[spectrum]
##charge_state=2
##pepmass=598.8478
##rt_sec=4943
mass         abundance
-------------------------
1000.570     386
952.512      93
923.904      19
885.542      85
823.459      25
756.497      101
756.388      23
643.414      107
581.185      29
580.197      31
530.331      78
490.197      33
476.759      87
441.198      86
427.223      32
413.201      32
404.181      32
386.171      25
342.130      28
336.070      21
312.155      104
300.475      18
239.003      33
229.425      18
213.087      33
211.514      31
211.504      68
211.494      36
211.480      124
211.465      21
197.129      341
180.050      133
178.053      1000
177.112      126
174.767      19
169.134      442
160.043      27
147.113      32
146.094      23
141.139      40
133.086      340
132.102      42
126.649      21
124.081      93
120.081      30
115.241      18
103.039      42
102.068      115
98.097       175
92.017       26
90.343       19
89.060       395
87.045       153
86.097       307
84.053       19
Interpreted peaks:
| m/z | ion |
|---|---|
| 169.134 | a2 |
| 1000.570 | y8 |
| 197.129 | b2 |
| 86.097 | imm L/I |
| 98.097 | a1 |
| 643.414 | y5 |
| 312.155 | b3 |
| 756.497 | y6 |
| 952.512 | b8 |
| 476.759 | b8++ |
| 441.198 | b4 |
| 885.542 | y7 |
| 530.331 | y4 |
| 132.102 | y1 |
| 413.201 | a4 |
Possible identities:
- [Delta:H(2)C(2)]-VADELLRELL, 85%
Monoisotopic mass: 1195.6812 Da
Matched intensity: 42%
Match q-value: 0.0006
Protein's organism: Synechocystis sp.
Observed mass: 1195.681 Da

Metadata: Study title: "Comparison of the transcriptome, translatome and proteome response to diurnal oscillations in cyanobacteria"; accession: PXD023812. The sample originates from Synechocystis sp. PCC 6803 substr. GT-I. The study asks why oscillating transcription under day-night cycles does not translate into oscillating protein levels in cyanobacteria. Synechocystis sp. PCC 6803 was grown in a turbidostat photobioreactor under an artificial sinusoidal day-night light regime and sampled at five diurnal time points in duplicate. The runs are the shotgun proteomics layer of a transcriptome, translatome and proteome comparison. Bead-beating lysis in 8 M urea/TEAB, DTT/CAA reduction-alkylation, Lys-C then trypsin digestion, C18 Sep-Pak cleanup; nanoLC on 50 cm C18 column, 90 min gradient, Q Exactive HF data-dependent Top 8 acquisition. The sample: strain: PCC 6803 substrain GT-I; material: cells; medium: BG-11; setting: turbidostat photobioreactor, artificial day-night light regime, 7% CO2. Proteolytic enzyme: trypsin. Instrument and fragmentation method: Q Exactive HF, HCD.